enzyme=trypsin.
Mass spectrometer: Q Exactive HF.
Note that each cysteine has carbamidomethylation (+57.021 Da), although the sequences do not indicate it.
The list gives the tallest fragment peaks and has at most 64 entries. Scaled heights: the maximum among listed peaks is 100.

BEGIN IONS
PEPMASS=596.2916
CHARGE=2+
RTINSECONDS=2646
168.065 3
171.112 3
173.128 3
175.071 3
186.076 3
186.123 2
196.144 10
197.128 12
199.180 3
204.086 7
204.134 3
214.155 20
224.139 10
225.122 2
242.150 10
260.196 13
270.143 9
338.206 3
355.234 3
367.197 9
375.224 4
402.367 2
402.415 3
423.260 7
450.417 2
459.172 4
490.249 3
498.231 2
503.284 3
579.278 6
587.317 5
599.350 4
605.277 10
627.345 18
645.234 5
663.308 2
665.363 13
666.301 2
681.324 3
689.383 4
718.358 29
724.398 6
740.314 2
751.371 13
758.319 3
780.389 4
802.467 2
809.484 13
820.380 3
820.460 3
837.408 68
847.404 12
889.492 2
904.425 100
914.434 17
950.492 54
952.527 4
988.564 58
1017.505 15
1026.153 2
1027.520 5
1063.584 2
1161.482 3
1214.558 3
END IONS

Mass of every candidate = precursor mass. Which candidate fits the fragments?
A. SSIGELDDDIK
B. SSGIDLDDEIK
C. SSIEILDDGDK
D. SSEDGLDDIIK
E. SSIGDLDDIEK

A (SSIGELDDDIK).

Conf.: 99%
Peak assignments: 904.425 y8, 718.358 y6, 1017.505 y9, 260.196 y2, 847.404 y7, 605.277 y5, 270.143 b3-H2O, 375.224 y3, 459.172 internal-LDDD, 490.249 y4, 175.071 b2
Probable second peptide in the scan: QLLGDNGAYIK, charge 2, m/z 596.32; its peaks: 242.150 b2, 355.234 b3, 423.260 y3, 665.363 y6, 780.389 y7, 837.408 y8, 950.492 y9